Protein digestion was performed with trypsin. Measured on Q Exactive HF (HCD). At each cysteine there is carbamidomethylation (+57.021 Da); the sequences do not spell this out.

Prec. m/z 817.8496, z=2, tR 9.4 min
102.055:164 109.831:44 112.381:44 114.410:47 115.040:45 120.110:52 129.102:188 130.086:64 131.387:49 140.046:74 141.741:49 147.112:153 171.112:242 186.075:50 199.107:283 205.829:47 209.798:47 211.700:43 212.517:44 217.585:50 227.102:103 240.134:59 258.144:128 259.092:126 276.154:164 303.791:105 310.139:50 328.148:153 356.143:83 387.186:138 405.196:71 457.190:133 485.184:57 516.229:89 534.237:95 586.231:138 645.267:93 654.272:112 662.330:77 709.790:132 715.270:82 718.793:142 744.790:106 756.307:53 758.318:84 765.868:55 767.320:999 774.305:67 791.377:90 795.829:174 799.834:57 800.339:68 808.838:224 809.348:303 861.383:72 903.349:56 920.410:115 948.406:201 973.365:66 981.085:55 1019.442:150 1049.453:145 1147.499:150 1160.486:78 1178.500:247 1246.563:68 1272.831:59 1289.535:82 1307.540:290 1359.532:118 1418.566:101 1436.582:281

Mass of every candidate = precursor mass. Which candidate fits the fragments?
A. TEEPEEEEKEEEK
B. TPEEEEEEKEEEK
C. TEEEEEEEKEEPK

Option B: TPEEEEEEKEEEK.

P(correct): 0.99
Assignments: imm(E) 102.055 | y1-H2O 129.102 | y1-NH3 130.086 | y1 147.112 | a2 171.112 | b2 199.107 | int PE 227.102 | y2-H2O 258.144 | int EE 259.092 | y2 276.154 | b3-H2O 310.139 | b3 328.148 | int PEE 356.143 | y3-H2O 387.186 | y3 405.196 | b4 457.190 | int PEEE 485.184 | y4-H2O 516.229 | y4 534.237 | b5 586.231 | y10-H2O^2 645.267 | y10^2 654.272 | y5 662.330 | y11-H2O^2 709.790 | b6 715.270 | y11^2 718.793 | b12^2 744.790 | y12-H2O^2 758.318 | y12^2 767.320 | y6 791.377 | precursor-H2O^2 808.838 | y7 920.410 | b8 973.365 | y8 1049.453 | y9-H2O 1160.486 | y9 1178.500 | y10-H2O 1289.535 | y10 1307.540 | b11 1359.532 | y11-H2O 1418.566 | y11 1436.582